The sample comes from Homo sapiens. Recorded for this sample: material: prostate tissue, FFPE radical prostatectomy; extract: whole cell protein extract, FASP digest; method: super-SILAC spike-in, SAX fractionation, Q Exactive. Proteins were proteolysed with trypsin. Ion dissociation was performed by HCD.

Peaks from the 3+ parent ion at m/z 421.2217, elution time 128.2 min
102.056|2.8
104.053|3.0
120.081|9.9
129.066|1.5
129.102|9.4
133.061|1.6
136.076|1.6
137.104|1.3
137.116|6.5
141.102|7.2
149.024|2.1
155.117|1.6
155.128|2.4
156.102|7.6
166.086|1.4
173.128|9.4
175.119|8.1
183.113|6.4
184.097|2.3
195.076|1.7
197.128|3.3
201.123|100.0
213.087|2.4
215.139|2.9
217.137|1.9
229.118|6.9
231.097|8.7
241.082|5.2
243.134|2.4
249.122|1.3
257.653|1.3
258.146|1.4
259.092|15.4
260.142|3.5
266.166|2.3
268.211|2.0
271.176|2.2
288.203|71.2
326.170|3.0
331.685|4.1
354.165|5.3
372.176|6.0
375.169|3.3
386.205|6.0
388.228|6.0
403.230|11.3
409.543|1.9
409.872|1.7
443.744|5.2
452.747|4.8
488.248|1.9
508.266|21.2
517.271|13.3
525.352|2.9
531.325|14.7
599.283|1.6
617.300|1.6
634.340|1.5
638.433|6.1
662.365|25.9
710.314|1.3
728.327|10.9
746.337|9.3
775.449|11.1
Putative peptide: DIEEIMKDIR
Assignment confidence: 0.99
Calculated monoisotopic mass: 1260.6384 Da
Mass error: +3.9 ppm
Explained intensity: 74%
Bond coverage: 8 of 9
Protein: Laminin subunit gamma-1 (LAMC1, P11047)
Order not shown by the fragments: D1-I2
Assignments:
102.056|2.8 (immonium E)
104.053|3.0 (immonium M)
120.081|9.9 (n/a)
129.066|1.5 (n/a)
129.102|9.4 (n/a)
133.061|1.6 (n/a)
136.076|1.6 (n/a)
137.104|1.3 (n/a)
137.116|6.5 (n/a)
141.102|7.2 (n/a)
149.024|2.1 (n/a)
155.117|1.6 (n/a)
155.128|2.4 (n/a)
156.102|7.6 (n/a)
166.086|1.4 (n/a)
173.128|9.4 (n/a)
175.119|8.1 (y1)
183.113|6.4 (n/a)
184.097|2.3 (n/a)
195.076|1.7 (n/a)
197.128|3.3 (n/a)
201.123|100.0 (a2)
213.087|2.4 (n/a)
215.139|2.9 (IE-28 internal)
217.137|1.9 (n/a)
229.118|6.9 (b2)
231.097|8.7 (EE-28 internal)
241.082|5.2 (EE-18 internal)
243.134|2.4 (IE internal)
249.122|1.3 (n/a)
257.653|1.3 (y4-17^2)
258.146|1.4 (n/a)
259.092|15.4 (EE internal)
260.142|3.5 (MK internal)
266.166|2.3 (y4^2)
268.211|2.0 (n/a)
271.176|2.2 (y2-17)
288.203|71.2 (y2)
326.170|3.0 (n/a)
331.685|4.1 (y5^2)
354.165|5.3 (IEE-18 internal)
372.176|6.0 (IEE internal)
375.169|3.3 (MKD internal)
386.205|6.0 (y3-17)
388.228|6.0 (y6^2)
403.230|11.3 (y3)
409.543|1.9 (n/a)
409.872|1.7 (n/a)
443.744|5.2 (y7-18^2)
452.747|4.8 (y7^2)
488.248|1.9 (n/a)
508.266|21.2 (y8-18^2)
517.271|13.3 (y8^2)
525.352|2.9 (n/a)
531.325|14.7 (y4)
599.283|1.6 (n/a)
617.300|1.6 (n/a)
634.340|1.5 (n/a)
638.433|6.1 (n/a)
662.365|25.9 (y5)
710.314|1.3 (n/a)
728.327|10.9 (n/a)
746.337|9.3 (n/a)
775.449|11.1 (y6)